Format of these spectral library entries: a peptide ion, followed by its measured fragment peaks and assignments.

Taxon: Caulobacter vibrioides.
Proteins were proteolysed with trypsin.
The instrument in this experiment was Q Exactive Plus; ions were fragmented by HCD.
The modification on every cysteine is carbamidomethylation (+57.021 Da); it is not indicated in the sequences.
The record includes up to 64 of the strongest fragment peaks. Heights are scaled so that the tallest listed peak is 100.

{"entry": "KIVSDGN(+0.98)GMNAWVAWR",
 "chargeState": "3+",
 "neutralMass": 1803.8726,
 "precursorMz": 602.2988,
 "Mz": [129.102, 130.065, 132.081, 136.076, 147.044, 158.092, 159.092, 165.055, 170.059, 175.119, 182.081, 183.149, 185.165, 186.088, 187.087, 197.165, 213.160, 214.191, 230.129, 233.129, 242.185, 246.090, 258.123, 258.160, 309.111, 336.684, 341.254, 344.171, 357.191, 361.197, 432.235, 488.285, 496.186, 519.725, 528.729, 531.304, 544.752, 575.299, 615.291, 615.783, 715.366, 717.382, 772.384, 788.418, 885.425, 892.490, 902.462, 903.435, 904.426, 943.969, 952.970, 963.527, 966.492, 979.481, 988.499, 1017.464, 1088.501],
 "ab": [35, 12, 12, 38, 3, 10, 83, 21, 3, 28, 28, 11, 21, 4, 6, 5, 3, 3, 5, 3, 3, 4, 13, 9, 3, 5, 10, 13, 3, 16, 66, 3, 4, 3, 17, 100, 5, 4, 4, 4, 3, 59, 19, 31, 4, 4, 19, 17, 5, 12, 5, 10, 4, 4, 5, 10, 16],
 "assignment": ["", "", "", "", "", "y1-NH3", "W immonium", "", "", "y1", "", "", "internal IV-CO", "internal NA", "", "", "internal IV", "a2", "internal AW-CO", "", "b2", "internal MN", "internal AW", "", "", "", "b3", "y2-NH3", "internal AWV", "y2", "y3", "", "", "", "", "y4", "b11++", "", "", "", "b7", "y5", "b8", "y6", "", "", "y7", "", "", "", "", "", "", "", "", "b10", "b11"]}
Conf.: 95%

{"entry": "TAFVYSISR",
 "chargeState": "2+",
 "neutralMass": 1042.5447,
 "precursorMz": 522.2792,
 "Mz": [73.048, 74.061, 84.045, 84.081, 86.097, 87.056, 91.058, 101.072, 102.056, 115.087, 120.067, 120.081, 129.102, 136.075, 145.097, 167.055, 168.056, 169.052, 169.098, 173.092, 175.119, 199.181, 201.123, 219.113, 219.149, 247.144, 275.138, 299.061, 300.061, 301.060, 302.059, 320.126, 320.159, 346.974, 347.972, 361.024, 362.027, 375.233, 392.720, 397.126, 418.034, 432.661, 433.170, 462.268, 474.279, 545.320, 625.331, 673.378, 724.393, 793.248, 810.466, 871.465],
 "ab": [3, 18, 7, 7, 63, 4, 7, 20, 3, 3, 3, 100, 12, 25, 75, 25, 4, 5, 4, 48, 25, 4, 5, 6, 35, 7, 7, 16, 27, 38, 33, 4, 25, 4, 4, 4, 5, 5, 5, 7, 7, 21, 4, 19, 5, 20, 80, 7, 36, 7, 5, 32],
 "assignment": ["", "a1", "", "", "L/I immonium", "", "", "", "", "", "", "F immonium", "", "Y immonium", "a2", "", "", "", "", "b2", "y1", "", "internal SI", "internal AF", "internal FV-CO", "internal FV", "", "", "", "", "", "", "b3", "", "", "", "", "y3", "", "", "", "", "", "y4", "", "", "y5", "", "y6", "", "", "y7"]}
Conf.: 99%